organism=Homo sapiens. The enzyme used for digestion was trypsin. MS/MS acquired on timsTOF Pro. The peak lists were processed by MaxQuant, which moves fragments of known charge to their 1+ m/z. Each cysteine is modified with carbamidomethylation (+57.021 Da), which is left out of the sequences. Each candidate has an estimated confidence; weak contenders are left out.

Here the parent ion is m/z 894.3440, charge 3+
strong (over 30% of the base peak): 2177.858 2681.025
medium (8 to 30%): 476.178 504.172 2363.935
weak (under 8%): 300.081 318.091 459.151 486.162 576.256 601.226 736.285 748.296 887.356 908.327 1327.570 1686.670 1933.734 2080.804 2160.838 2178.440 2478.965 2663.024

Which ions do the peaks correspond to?
y5 576.256, y6 +C 736.285, y10 1327.570, y13 +DED 1686.670, y14²⁺ +S 887.356, y15 +C 1933.734, y16 +F 2080.804, y17 +P 2177.858, y18 +W 2363.935, y19 +D 2478.965, b3 +DSD 318.091, b4 +W 504.172, b5 +P 601.226, b6 +F 748.296, b7 +C 908.327, y17-NH3 2160.838, b3-H2O 300.081, b4-H2O 486.162, a4 476.178, prec 2681.025

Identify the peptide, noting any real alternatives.
- DSDWPFCSDEDWNYKCPSGCR [confident]

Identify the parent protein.
Fibrinogen alpha chain (FGA, P02671), residues 49 to 69.